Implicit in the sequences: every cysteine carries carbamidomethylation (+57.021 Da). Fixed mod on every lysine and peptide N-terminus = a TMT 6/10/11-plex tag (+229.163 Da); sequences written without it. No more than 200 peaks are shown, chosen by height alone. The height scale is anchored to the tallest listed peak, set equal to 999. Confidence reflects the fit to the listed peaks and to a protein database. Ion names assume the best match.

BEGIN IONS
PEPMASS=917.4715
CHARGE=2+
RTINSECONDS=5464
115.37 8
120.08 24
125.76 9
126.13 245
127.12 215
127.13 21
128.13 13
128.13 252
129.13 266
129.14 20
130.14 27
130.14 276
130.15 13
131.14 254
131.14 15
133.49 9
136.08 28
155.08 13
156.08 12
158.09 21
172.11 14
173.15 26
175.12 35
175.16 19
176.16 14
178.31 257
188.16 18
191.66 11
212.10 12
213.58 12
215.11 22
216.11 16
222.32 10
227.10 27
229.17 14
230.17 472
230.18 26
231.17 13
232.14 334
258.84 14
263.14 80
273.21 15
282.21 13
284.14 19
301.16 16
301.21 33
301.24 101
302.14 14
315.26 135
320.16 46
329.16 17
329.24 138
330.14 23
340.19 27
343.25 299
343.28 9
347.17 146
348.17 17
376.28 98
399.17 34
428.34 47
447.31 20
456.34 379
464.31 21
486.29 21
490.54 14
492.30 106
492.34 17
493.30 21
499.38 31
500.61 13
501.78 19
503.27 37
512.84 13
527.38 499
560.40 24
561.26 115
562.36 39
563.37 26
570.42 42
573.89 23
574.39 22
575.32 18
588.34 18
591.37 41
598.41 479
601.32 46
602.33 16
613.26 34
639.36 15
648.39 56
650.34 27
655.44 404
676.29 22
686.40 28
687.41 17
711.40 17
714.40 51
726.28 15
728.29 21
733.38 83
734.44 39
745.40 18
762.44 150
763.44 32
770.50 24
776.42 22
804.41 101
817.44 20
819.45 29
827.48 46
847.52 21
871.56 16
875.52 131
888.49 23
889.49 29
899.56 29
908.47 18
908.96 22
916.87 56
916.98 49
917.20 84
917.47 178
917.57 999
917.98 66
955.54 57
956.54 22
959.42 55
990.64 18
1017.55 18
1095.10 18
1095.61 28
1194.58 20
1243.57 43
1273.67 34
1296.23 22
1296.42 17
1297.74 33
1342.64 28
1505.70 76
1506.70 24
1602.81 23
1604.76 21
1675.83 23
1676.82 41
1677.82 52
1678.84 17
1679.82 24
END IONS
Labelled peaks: {"175.12": "y1 +R", "232.14": "y2 +G", "347.17": "y3 +N(deam)", "561.26": "y5 +VD", "676.29": "y6 +D", "959.42": "y8 +PW", "1243.57": "y11 +GNL", "1342.64": "y12 +V", "1505.70": "y13 +Y", "329.24": "b1 +V", "492.30": "b2 +Y", "591.37": "b3 +V", "648.39": "b4 +G", "762.44": "b5 +N", "875.52": "b6 +L", "1602.81": "b12", "158.09": "y1-NH3", "215.11": "y2-NH3", "329.16": "y3-H2O", "330.14": "y3-NH3", "955.54": "b7-NH3", "301.24": "a1", "464.31": "a2", "563.37": "a3", "734.44": "a5", "847.52": "a6", "908.47": "parent-H2O^2+", "908.96": "parent-NH3^2+", "917.47": "parent^2+", "320.16": "int. YVG", "399.17": "int. PWD", "613.26": "int. PWDVD", "728.29": "int. PWDVDN(deam)", "136.08": "immonium Y", "230.17": "whole tag", "126.13": "reporter", "127.12": "reporter", "127.13": "reporter", "128.13": "reporter", "128.13": "reporter", "129.13": "reporter", "129.14": "reporter", "130.14": "reporter", "130.14": "reporter", "131.14": "reporter", "131.14": "reporter", "231.17": "whole tag isotope", "348.17": "y3 isotope", "493.30": "b2 isotope", "763.44": "b5 isotope", "917.98": "parent^2+ isotope", "1506.70": "y13 isotope"}
Best candidate: VYVGNLPWDVDN(deam)GR
Match confidence: very strong
Next best: none found
Elemental formula: C80[13C]4H125N20[15N]O25 | Precursor mass error: +1.3 ppm | Share of listed intensity explained: 44% | Backbone bonds with an ion: 11 of 13 | Precursor neutral mass: 1832.928 Da

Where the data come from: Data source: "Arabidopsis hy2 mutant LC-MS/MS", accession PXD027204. Organism: Arabidopsis thaliana. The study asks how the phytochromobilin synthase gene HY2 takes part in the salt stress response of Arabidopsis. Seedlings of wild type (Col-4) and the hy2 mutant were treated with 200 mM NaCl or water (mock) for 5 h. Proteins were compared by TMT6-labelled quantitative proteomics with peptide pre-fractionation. Conditions of this sample: strain: Col-4; material: seedlings; genotype: wild type; medium: half-strength Murashige and Skoog, 1% sucrose, agar; fraction: 5. Digestion: trypsin. Instrument = Orbitrap Fusion Lumos; fragmentation = HCD.